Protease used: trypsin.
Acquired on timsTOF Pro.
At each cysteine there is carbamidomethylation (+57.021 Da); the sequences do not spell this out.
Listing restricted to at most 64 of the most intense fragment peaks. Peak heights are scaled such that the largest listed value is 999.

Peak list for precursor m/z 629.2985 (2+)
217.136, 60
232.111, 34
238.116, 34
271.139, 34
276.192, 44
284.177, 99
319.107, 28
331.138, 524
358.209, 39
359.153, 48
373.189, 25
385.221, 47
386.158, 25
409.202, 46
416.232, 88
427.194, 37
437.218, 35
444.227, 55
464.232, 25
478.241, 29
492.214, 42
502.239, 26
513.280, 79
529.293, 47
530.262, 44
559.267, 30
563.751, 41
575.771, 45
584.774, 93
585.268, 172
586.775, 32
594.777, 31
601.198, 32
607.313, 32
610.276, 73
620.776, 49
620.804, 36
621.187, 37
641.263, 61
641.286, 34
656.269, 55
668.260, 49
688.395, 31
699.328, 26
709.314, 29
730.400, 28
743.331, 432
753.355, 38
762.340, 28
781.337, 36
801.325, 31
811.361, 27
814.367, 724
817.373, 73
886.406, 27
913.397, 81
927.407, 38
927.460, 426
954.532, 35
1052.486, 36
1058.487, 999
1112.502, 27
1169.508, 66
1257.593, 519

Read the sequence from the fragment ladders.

At charge 2+, a precursor m/z of 629.2985 gives a neutral mass of 1256.582 Da.

The y series goes from the C-terminus, and its starting value is water plus a proton (19.018):
y2 284.177: +265.159 = a gap that fits H + K (order open)
y3 385.221: +101.044 = T
y4 513.280: +128.059 = Q
y6 743.331: +230.051 = tentatively D + D
y7 814.367: +71.036 = A
y8 927.460: +113.093 = L/I
y9 1058.487: +131.027 = M
What remains between the final y ion and the whole peptide (MH+)? 199.10 = a gap that fits A + Q (order open)

Here is the b series, read from the N-terminus and starting from a proton (1.007):
b 331.138: +330.131 = residues not identified by this step
b 444.227: +113.089 = L/I

Partial sequence: {199.10}MLA{230.051}QT{265.159}. Each L may be isoleucine.

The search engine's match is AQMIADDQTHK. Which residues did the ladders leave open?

Gap 199.10 -> AQ (199.096)
Gap 230.051 -> DD (230.054)
Gap 265.159 -> HK (265.154)
Whole peptide: calculated 1256.582 Da, measured 1256.582.

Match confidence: secure
Peak assignments: [(284.177, "y(2)"), (331.138, "b(3)"), (373.189, "internal QMI"), (385.221, "y(3)"), (416.232, "a(4)"), (427.194, "b(4)-17"), (444.227, "b(4)"), (464.232, "y(8)^2"), (513.280, "y(4)"), (584.774, "y(10)-18^2"), (585.268, "y(10)-17^2"), (620.776, "precursor-17^2"), (743.331, "y(6)"), (814.367, "y(7)"), (927.460, "y(8)"), (1058.487, "y(9)"), (1169.508, "y(10)-17"), (1257.593, "precursor")]